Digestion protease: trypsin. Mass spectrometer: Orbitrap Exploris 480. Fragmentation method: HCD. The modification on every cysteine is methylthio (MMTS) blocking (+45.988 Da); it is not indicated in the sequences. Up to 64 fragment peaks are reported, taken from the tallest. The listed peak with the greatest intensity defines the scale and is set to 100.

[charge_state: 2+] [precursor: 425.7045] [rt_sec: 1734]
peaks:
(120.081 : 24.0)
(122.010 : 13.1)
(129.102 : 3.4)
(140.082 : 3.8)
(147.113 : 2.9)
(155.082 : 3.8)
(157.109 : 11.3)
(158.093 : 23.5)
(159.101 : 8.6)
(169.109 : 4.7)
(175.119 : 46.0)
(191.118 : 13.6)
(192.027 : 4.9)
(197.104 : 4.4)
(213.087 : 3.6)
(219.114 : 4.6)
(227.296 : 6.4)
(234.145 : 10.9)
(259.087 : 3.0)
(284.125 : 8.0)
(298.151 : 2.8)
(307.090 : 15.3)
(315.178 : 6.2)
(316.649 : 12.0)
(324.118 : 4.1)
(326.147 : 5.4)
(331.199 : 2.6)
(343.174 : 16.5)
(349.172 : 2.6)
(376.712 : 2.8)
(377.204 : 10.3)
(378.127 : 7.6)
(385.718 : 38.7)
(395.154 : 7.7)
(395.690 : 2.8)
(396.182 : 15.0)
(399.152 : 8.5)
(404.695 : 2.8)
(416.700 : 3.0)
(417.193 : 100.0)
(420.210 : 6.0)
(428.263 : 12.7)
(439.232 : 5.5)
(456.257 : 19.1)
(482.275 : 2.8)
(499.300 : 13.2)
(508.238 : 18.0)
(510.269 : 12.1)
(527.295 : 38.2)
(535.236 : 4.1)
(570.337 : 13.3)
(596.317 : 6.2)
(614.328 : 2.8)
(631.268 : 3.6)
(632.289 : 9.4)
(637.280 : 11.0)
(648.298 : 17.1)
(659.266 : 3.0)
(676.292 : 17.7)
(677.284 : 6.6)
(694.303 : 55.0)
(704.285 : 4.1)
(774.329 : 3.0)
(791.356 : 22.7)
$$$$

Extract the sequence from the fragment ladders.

The precursor is at m/z 425.7045, its charge is 2+, and its neutral mass is 849.394 Da.

From a start of water plus a proton (19.018), the y ions read from the C-terminal end:
y1 175.119: +156.101 = R
y2 324.118: +148.999 = C(+45.99)
y3 395.154: +71.036 = A
y4 508.238: +113.084 = L/I
y5 637.280: +129.042 = E
y6 694.303: +57.023 = G
The gap from the last y ion to the whole peptide (MH+) is 156.10, which corresponds to R

b-ion ladder, read starting at the N-terminus, from a single proton (1.007):
b? 343.174: +342.167 = perhaps R + W (order unknown)
b? 456.257: +113.083 = L/I
b? 527.295: +71.038 = A
b? 676.292: +148.997 = C(+45.99)
MH+ less water exceeds the last b ion by 156.10, corresponding to R

The matched sequence, RGEIACR, has a theoretical mass of 849.395 Da. The ladders do not distinguish L from I.

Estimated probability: 99%
Peak identities:
157.109 → y1-H2O
158.093 → y1-NH3
175.119 → y1
197.104 → b2-NH3
307.090 → y2-NH3
315.178 → a3
324.118 → y2
326.147 → b3-NH3
343.174 → b3
378.127 → y3-NH3
395.154 → y3
416.700 → parent-H2O++
417.193 → parent-NH3++
428.263 → a4
439.232 → b4-NH3
456.257 → b4
499.300 → a5
508.238 → y4
510.269 → b5-NH3
527.295 → b5
637.280 → y5
648.298 → a6
659.266 → b6-NH3
676.292 → b6
694.303 → y6